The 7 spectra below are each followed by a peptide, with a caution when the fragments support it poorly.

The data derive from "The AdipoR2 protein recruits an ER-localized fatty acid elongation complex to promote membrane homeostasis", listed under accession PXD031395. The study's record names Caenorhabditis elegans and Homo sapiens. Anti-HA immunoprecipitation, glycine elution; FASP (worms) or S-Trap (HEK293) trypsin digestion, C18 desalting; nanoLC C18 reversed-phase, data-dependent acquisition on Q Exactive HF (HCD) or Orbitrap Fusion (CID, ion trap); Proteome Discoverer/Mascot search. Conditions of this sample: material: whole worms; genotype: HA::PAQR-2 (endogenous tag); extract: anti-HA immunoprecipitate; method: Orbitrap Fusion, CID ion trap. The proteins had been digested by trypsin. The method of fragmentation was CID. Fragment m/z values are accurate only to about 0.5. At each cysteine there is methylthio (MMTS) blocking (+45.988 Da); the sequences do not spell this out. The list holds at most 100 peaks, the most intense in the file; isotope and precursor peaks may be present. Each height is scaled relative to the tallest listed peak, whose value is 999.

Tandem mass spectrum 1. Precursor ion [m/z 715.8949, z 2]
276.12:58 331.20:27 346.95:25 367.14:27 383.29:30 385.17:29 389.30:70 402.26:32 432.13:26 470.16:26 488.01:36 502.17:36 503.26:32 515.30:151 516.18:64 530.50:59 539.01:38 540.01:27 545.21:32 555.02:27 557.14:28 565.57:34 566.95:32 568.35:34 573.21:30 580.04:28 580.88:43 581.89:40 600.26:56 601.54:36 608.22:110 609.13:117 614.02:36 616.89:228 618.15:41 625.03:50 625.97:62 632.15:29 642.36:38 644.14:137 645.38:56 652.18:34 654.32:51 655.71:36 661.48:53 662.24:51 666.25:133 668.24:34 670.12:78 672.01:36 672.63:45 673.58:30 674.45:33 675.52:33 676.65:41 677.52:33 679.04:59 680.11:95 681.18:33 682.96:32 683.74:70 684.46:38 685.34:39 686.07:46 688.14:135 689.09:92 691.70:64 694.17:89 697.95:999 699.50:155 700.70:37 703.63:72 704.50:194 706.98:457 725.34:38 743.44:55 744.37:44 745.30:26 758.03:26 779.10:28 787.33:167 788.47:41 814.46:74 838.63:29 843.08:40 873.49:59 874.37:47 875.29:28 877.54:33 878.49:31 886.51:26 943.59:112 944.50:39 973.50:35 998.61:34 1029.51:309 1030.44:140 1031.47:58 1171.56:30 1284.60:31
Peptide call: SATDLGVVASQAALK
Confidence: very high, 99%
Protein: 3-ketoacyl-CoA thiolase, mitochondrial (acaa-2, O45552)
Protein's organism: Caenorhabditis elegans
Neutral mass: 1429.775 Da
Marked peaks: [(331.20, "y_3+"), (402.26, "y_4+"), (688.14, "y_7+"), (787.33, "y_8+"), (886.51, "y_9+"), (943.59, "y_10+"), (488.01, "b_5+"), (545.21, "b_6+"), (644.14, "b_7+"), (814.46, "b_9+"), (1029.51, "b_11+"), (1284.60, "b_14+"), (600.26, "y_6-NH3+"), (470.16, "b_5-H2O+"), (725.34, "b_8-H2O+"), (346.95, "a_4+"), (706.98, "precursor-H2O++"), (788.47, "y_8+ iso1"), (944.50, "y_10+ iso1"), (1030.44, "b_11+ iso1")]

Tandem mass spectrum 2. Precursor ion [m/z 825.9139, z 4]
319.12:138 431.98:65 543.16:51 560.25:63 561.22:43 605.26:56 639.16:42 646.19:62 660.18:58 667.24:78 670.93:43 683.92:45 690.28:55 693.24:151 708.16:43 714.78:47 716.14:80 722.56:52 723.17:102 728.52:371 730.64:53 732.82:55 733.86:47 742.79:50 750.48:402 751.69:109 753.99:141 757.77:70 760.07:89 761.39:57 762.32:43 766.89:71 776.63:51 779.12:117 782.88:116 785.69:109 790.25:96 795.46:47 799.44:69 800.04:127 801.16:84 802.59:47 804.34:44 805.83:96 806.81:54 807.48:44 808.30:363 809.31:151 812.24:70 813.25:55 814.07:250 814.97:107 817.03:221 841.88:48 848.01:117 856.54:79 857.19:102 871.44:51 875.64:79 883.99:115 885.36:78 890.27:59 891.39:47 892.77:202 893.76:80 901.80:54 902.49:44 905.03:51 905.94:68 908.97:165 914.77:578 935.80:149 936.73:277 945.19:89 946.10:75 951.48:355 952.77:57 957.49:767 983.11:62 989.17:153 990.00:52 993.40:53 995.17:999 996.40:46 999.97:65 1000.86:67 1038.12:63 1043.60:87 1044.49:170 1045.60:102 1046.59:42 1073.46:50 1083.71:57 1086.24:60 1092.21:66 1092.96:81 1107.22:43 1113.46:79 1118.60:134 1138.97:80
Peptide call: NGFIQSLKDDPSQSANVLGEAQKLNDSQ[+0.9840]APK
Confidence: very low, 30%
Runners-up: NGFIQSLKDDPSQSANVLGEAQKLN[+0.9840]DSQAPK (very low, 15%); NGFIQSLKDDPSQSAN[+0.9840]VLGEAQKLNDSQAPK (very low, 15%); NGFIQSLKDDPSQ[+0.9840]SANVLGEAQKLNDSQAPK (very low, 10%)
Neutral mass: 3299.626 Da
Marked peaks, assuming the first: [(646.19, "y_6+"), (750.48, "y_14++"), (800.04, "y_15++"), (857.19, "y_16++"), (935.80, "y_18++"), (1043.60, "y_20++"), (728.52, "y_21+++"), (914.77, "y_26+++"), (957.49, "y_27+++"), (995.17, "y_28+++"), (319.12, "b_3+"), (560.25, "b_5+"), (1118.60, "b_10+"), (892.77, "y_17++ or b_17-H2O++")]

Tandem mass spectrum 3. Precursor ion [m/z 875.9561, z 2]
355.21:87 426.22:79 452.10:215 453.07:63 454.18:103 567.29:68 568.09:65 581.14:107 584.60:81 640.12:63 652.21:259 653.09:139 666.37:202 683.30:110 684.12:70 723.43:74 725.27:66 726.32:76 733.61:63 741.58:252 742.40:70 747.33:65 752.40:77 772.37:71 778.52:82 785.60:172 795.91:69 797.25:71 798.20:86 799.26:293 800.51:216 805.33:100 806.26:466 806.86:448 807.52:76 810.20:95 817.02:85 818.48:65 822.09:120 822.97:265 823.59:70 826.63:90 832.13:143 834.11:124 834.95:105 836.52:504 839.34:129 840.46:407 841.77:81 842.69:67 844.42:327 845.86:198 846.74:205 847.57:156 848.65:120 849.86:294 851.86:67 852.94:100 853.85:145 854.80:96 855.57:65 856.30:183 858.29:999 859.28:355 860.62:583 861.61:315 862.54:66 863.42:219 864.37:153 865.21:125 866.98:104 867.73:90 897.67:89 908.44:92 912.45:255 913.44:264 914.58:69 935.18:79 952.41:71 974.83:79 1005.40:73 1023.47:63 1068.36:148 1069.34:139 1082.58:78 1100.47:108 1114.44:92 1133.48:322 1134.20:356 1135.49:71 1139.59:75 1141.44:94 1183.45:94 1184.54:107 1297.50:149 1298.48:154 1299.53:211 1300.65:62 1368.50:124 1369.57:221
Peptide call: VGILANN[+0.9840]GVLFAESAM[+15.9949]K
Confidence: very high, 98%
Protein: Probable methylcrotonoyl-CoA carboxylase beta chain, mitochondrial (mccc-2, P34385)
Protein's organism: Caenorhabditis elegans
Neutral mass: 1749.898 Da
Marked peaks: [(452.10, "y_4+"), (581.14, "y_5+"), (652.21, "y_6+"), (799.26, "y_7+"), (912.45, "y_8+"), (1068.36, "y_10+"), (1183.45, "y_11+"), (1297.50, "y_12+"), (1368.50, "y_13+"), (454.18, "b_5+"), (683.30, "b_7+"), (839.34, "b_9+"), (952.41, "b_10+"), (1299.53, "b_13+"), (723.43, "b_8-NH3+"), (1082.58, "b_11-NH3+"), (1369.57, "b_14-NH3+"), (355.21, "a_4+"), (426.22, "a_5+"), (866.98, "precursor-H2O++"), (453.07, "y_4+ iso1"), (653.09, "y_6+ iso1"), (1300.65, "b_13+ iso1")]

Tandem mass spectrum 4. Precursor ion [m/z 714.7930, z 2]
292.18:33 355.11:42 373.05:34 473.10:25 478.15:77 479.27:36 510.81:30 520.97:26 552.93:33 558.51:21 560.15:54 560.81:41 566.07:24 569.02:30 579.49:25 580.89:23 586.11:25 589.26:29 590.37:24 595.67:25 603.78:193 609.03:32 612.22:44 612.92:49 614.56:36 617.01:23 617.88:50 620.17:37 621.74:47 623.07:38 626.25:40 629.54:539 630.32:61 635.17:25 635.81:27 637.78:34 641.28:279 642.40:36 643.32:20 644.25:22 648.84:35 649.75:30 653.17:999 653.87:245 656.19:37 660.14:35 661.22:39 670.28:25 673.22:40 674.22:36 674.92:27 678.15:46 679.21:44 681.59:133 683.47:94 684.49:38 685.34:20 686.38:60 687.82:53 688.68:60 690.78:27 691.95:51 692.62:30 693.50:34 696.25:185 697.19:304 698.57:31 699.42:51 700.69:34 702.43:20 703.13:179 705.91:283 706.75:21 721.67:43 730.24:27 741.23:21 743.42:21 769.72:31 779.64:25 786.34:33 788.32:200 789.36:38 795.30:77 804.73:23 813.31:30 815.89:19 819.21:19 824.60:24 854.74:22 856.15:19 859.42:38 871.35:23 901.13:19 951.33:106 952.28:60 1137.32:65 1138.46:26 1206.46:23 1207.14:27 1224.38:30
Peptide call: M[+15.9949]SGECAPNVSVSVS
Confidence: moderate, 65%
Neutral mass: 1427.571 Da
Marked peaks: [(478.15, "y_5+"), (788.32, "y_8+"), (859.42, "y_9+"), (641.28, "b_6+"), (951.33, "b_9+"), (1224.38, "b_12+"), (673.22, "y_7-H2O+"), (623.07, "b_6-H2O+"), (1206.46, "b_12-H2O+"), (705.91, "precursor-H2O++"), (642.40, "b_6+ iso1"), (789.36, "y_8+ iso1"), (952.28, "b_9+ iso1")]

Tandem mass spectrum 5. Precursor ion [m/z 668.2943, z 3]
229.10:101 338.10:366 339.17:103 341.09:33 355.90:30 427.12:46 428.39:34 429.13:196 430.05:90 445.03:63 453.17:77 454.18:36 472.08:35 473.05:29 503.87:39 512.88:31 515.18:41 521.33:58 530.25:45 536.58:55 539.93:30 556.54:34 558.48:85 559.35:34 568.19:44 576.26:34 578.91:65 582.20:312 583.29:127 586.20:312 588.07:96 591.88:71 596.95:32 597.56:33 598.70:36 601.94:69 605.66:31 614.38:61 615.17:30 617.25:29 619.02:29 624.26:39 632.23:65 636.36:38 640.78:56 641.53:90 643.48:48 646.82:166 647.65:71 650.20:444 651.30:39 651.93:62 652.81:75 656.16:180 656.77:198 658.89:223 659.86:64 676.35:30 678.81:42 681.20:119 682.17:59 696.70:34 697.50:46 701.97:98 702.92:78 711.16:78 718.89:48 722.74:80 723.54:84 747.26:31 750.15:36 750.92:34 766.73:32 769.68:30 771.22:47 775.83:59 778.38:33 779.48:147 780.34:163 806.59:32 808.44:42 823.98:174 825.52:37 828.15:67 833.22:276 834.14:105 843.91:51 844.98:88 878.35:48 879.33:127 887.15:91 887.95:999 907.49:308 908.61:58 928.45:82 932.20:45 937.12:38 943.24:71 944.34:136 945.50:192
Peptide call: LDSELKN[+0.9840]MQDM[+15.9949]VEDYR
Confidence: moderate, 70%
Runners-up: LDSELKNMQ[+0.9840]DM[+15.9949]VEDYR (very low, 15%)
Protein: Keratin, type II cytoskeletal 1 (KRT1, P04264)
Protein's organism: Homo sapiens
Neutral mass: 2001.861 Da
Marked peaks, assuming the first: [(338.10, "y_2+"), (453.17, "y_3+"), (582.20, "y_4+"), (681.20, "y_5+"), (943.24, "y_7+"), (723.54, "y_11++"), (780.34, "y_12++"), (887.95, "y_14++"), (945.50, "y_15++"), (229.10, "b_2+"), (588.07, "b_10++"), (833.22, "b_14++"), (650.20, "y_10-H2O++"), (583.29, "y_4+ iso1"), (682.17, "y_5+ iso1")]

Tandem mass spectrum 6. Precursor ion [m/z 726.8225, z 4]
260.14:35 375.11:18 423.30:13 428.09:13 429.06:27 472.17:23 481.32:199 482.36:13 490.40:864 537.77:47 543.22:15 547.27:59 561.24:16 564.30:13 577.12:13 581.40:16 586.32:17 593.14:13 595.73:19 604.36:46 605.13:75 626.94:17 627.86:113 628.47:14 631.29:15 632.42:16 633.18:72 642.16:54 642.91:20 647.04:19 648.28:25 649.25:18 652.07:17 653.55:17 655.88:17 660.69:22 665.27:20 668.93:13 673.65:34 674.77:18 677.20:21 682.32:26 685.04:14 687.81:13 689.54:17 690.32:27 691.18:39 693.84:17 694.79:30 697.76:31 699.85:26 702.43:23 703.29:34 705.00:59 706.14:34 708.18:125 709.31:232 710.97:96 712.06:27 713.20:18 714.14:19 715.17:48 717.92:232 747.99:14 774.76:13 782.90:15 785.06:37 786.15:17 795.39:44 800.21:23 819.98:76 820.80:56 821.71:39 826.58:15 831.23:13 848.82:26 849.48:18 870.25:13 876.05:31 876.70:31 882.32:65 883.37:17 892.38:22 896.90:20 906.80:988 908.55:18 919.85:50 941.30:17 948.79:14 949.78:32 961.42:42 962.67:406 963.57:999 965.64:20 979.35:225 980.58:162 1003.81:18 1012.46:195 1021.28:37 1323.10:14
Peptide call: VCVFGDQHHLDEAAAGDIPSM[+15.9949]SADDLK as its M+1 isotope
Confidence: high, 95%
Neutral mass: 2903.261 Da (M+1 peak)
Marked peaks: [(260.14, "y_2+"), (648.28, "y_6+"), (882.32, "y_8+"), (979.35, "y_9+"), (848.82, "b_16++"), (906.80, "b_17++"), (962.67, "b_18++"), (472.17, "y_4-H2O+"), (961.42, "y_9-H2O+"), (481.32, "y_9-H2O++"), (490.40, "y_4+ or y_9++"), (883.37, "y_8+ iso1")]

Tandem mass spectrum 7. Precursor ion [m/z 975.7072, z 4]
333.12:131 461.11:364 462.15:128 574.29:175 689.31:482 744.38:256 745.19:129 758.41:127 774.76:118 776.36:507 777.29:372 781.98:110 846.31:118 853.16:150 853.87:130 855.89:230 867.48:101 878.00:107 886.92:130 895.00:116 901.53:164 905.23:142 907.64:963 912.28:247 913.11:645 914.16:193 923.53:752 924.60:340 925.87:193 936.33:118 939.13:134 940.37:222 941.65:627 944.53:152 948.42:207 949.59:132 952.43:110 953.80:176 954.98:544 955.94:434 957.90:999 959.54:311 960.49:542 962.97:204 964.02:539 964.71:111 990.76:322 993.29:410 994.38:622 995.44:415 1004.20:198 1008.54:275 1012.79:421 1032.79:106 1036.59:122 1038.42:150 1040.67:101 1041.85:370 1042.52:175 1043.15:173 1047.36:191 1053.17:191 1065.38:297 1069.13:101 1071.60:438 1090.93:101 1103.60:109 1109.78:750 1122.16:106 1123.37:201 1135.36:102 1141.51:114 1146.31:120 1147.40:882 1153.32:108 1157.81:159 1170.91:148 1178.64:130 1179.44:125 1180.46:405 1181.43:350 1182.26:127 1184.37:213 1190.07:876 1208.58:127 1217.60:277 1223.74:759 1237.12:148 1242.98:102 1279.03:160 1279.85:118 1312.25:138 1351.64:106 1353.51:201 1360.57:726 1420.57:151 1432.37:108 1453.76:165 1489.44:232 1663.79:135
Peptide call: AHESAVTGLSLHATGDYLLSSSDDQ[+0.9840]YWAFSDIQTGR
Confidence: very low, 25%
Runners-up: AHESAVTGLSLHATGDYLLSSSDDQYWAFSDIQTGR as its M+1 isotope (very low, 10%)
Neutral mass: 3898.800 Da
Marked peaks, assuming the first: [(333.12, "y_3+"), (461.11, "y_4+"), (574.29, "y_5+"), (689.31, "y_6+"), (776.36, "y_7+"), (923.53, "y_8+"), (994.38, "y_9+"), (1180.46, "y_10+"), (855.89, "b_17++"), (912.28, "b_18++"), (1012.79, "b_20++"), (1279.03, "b_25++"), (1360.57, "b_26++"), (907.64, "b_26+++"), (1453.76, "b_27++"), (1489.44, "b_28++"), (993.29, "b_28+++"), (1663.79, "b_31++"), (1109.78, "b_31+++"), (1147.40, "b_32+++"), (1190.07, "b_33+++"), (1223.74, "b_34+++"), (1351.64, "b_26-H2O++"), (462.15, "y_4+ iso1"), (924.60, "y_8+ iso1"), (995.44, "y_9+ iso1"), (1181.43, "y_10+ iso1")]